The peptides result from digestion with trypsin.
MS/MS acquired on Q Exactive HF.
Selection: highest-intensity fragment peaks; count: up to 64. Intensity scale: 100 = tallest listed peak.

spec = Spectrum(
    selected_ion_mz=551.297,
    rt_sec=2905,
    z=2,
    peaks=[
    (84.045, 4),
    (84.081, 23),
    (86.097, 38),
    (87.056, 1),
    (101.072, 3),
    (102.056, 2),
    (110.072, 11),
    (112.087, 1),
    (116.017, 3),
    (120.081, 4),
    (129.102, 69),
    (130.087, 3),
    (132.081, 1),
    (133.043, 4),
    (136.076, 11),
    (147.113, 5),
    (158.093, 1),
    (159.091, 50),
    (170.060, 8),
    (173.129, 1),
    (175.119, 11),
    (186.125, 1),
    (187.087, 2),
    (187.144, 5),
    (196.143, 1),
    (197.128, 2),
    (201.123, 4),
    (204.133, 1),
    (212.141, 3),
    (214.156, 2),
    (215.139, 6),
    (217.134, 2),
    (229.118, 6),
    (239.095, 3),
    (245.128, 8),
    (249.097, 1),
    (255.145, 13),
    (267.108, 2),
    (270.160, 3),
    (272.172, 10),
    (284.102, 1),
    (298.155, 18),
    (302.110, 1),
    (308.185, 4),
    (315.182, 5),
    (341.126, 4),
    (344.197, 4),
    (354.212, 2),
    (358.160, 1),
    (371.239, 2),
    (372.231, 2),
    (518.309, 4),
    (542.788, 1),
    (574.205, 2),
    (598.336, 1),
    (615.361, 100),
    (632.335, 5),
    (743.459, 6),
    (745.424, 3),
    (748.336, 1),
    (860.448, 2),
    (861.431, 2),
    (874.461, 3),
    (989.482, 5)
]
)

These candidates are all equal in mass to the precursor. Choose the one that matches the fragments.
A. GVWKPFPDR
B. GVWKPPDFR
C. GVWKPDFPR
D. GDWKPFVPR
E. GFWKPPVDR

Answer: D
Matching b and y ions: 1 for A, 1 for B, 2 for C, 8 for D and 1 for E.

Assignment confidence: confident
Fragment matches: 175.119 [y1+]; 272.172 [y2+]; 371.239 [y3+]; 518.309 [y4+]; 615.361 [y5+]; 308.185 [y5++]; 743.459 [y6+]; 372.231 [y6++]; 158.093 [y1-NH3+]; 255.145 [y2-NH3+]; 354.212 [y3-NH3+]; 598.336 [y5-NH3+]; 341.126 [b3-H2O+]; 542.788 [precursor-NH3++]; 197.128 [internal VP]; 217.134 [internal PF-CO]; 245.128 [internal PF]; 315.182 [internal WK]; 344.197 [internal PFV]; 84.081 [imm. K-NH3]; 112.087 [imm. R-NH3]; 120.081 [imm. F]; 159.091 [imm. W]